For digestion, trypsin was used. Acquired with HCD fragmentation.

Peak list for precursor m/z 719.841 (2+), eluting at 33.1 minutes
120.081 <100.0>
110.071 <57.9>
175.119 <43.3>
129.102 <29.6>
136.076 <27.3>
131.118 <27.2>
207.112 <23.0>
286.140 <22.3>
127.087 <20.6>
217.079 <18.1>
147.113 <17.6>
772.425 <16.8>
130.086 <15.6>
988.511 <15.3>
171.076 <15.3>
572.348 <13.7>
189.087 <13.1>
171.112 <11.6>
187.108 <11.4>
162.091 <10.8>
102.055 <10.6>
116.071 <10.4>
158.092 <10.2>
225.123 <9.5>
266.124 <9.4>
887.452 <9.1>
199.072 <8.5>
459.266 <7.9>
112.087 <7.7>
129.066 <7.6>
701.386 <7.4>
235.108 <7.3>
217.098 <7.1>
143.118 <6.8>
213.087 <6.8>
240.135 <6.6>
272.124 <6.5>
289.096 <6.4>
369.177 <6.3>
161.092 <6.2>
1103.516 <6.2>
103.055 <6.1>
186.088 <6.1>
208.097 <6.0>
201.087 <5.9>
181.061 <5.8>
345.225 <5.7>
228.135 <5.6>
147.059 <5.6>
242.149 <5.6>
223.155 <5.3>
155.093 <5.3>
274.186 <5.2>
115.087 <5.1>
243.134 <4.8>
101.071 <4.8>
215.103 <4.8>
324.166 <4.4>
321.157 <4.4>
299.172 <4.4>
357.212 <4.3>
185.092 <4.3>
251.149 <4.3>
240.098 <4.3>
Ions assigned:
| m/z | ion |
|---|---|
| 175.119 | y1 +R |
| 274.186 | y2 +V |
| 345.225 | y3 +A |
| 459.266 | y4 +N |
| 572.348 | y5 +L |
| 701.386 | y6 +E |
| 772.425 | y7 +A |
| 887.452 | y8 +D |
| 988.511 | y9 +T |
| 1103.516 | y10 +D |
| 235.108 | b2 +FS |
| 158.092 | y1-NH3 |
| 217.098 | b2-H2O |
| 207.112 | a2 |
| 299.172 | internal LNA |
| 102.055 | immonium E |
| 112.087 | immonium R-NH3 |
| 120.081 | immonium F |
Top hit: FSTDTDAELNAVR
Certainty: 99%
Alternatives: none
PTMs: none; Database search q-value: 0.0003; Precursor neutral mass: 1437.667 Da; Stretches of unproven order: F1-S2